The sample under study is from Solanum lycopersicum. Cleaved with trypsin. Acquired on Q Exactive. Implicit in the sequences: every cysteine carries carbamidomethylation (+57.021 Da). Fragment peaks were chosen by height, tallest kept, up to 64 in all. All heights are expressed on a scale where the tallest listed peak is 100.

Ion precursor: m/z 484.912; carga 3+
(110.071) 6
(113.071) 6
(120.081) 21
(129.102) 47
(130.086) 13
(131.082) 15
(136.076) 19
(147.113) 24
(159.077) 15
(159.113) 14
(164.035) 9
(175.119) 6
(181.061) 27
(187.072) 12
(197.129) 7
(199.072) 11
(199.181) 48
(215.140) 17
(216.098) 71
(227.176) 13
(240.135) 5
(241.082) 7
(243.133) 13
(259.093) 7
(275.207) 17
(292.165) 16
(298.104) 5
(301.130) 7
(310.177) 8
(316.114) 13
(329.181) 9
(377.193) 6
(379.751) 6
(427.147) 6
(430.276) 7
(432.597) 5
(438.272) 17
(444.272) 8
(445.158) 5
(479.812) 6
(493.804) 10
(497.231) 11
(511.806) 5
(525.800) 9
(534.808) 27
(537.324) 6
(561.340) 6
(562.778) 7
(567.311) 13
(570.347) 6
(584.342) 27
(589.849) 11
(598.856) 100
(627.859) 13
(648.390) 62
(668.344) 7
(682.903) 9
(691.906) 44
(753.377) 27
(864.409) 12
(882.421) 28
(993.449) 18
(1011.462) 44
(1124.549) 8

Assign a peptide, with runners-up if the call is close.
SQIIEEGEEYKK
Confidence: 99%
Runners-up: none

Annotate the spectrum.
129.102 y1-H2O, 130.086 y1-NH3, 136.076 immonium Y, 147.113 y1, 199.072 b2-NH3, 216.098 b2, 275.207 y2, 298.104 int EEG-H2O, 316.114 int EEG, 329.181 b3, 377.193 y6++, 438.272 y3, 445.158 int EEGE, 497.231 y8-H2O++, 562.778 y9++, 567.311 y4, 753.377 y6, 864.409 y7-H2O, 882.421 y7, 993.449 y8-H2O, 1011.462 y8, 1124.549 y9

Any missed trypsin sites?
Missed cleavages: 1; C-terminal to K11.

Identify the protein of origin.
Clathrin light chain (LOC101266991, A0A3Q7F4L8), residues 152 to 163.

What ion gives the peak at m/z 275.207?
At m/z 275.207 the ion is y2, which denotes the last 2 residues (KK), charge 1+.

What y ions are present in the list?
y1, y2, y3, y4, y6, y7, y8 and y9.